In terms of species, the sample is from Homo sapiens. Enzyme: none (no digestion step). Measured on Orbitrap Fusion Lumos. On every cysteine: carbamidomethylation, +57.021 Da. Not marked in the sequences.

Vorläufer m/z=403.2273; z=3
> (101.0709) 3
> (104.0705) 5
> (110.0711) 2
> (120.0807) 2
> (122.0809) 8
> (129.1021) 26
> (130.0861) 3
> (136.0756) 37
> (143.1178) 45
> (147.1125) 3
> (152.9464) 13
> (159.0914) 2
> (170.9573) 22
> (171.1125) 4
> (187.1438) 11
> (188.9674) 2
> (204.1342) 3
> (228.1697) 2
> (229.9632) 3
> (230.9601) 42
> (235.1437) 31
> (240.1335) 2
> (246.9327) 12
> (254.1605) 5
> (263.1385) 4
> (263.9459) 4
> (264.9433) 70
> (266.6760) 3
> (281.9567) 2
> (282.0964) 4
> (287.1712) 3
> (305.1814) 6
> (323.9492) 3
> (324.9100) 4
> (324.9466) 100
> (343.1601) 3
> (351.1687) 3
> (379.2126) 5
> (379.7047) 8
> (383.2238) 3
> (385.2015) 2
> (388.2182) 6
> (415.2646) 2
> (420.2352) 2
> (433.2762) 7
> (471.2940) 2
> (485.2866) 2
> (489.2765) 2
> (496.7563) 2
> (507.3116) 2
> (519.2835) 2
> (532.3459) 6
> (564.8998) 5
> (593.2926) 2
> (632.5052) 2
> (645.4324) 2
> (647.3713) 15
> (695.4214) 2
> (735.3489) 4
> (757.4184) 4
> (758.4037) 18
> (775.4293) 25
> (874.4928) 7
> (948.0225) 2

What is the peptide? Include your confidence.
* GIYVQDVKTGK, 99%

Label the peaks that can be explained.
147.1125	y1
204.1342	y2
305.1814	y3
433.2762	y4
532.3459	y5
266.6760	y5^2
647.3713	y6
775.4293	y7
388.2182	y7^2
874.4928	y8
519.2835	y9^2
171.1125	b2
129.1021	y1-H2O
130.0861	y1-NH3
287.1712	y3-H2O
415.2646	y4-H2O
757.4184	y7-H2O
758.4037	y7-NH3
379.2126	y7-H2O^2
379.7047	y7-NH3^2
143.1178	a2
343.1601	int VQD
101.0709	imm(Q)
136.0756	imm(Y)

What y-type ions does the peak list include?
y1, y2, y3, y4, y5, y6, y7, y8 and y9.

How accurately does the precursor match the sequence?
The computed m/z is 403.2276; the error is therefore -0.6 ppm.

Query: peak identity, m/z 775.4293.
m/z 775.4293: y7, the last 7 residues (QDVKTGK), charge 1+.